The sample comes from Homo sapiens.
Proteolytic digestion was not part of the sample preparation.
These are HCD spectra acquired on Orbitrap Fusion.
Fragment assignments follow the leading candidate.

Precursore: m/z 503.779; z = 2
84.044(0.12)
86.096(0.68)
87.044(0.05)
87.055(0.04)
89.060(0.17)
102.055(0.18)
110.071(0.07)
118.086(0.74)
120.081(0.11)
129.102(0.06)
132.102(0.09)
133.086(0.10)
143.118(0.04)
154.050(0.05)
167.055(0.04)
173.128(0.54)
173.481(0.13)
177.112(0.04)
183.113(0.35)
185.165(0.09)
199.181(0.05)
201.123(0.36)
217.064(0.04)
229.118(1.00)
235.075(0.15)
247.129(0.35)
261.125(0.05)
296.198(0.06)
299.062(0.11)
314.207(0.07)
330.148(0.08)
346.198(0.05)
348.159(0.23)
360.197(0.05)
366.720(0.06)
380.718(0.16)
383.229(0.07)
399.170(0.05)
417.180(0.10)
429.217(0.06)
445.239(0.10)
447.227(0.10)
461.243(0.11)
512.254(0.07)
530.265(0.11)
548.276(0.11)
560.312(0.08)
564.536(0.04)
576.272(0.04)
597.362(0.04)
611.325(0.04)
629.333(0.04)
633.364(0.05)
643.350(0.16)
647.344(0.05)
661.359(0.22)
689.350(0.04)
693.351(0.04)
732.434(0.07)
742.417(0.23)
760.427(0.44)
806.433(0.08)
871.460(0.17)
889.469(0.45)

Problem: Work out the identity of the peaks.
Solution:
ion	m/z
immonium E-H2O	84.044
immonium L/I	86.096
immonium E	102.055
y1	118.086
a2	173.128
b2-H2O	183.113
b2	201.123
int. SM[Oxidation]-H2O	217.064
y2-H2O	229.118
int. SM[Oxidation]	235.075
y2	247.129
int. M[Oxidation]L	261.125
b3-H2O	296.198
b3	314.207
int. LSM[Oxidation]-H2O	330.148
y3	346.198
int. LSM[Oxidation]	348.159
int. M[Oxidation]LV	360.197
b4-H2O	383.229
int. SM[Oxidation]LV	447.227
int. LLSM[Oxidation]	461.243
b5-H2O	530.265
b5	548.276
b6-CH4SO	597.362
a6	633.364
b6-H2O	643.350
b6	661.359
y6	693.351
a7	732.434
b7-H2O	742.417
b7	760.427
y7	806.433
b8-H2O	871.460
b8	889.469

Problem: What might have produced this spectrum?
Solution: SLLSM[Oxidation]LVEV 0.99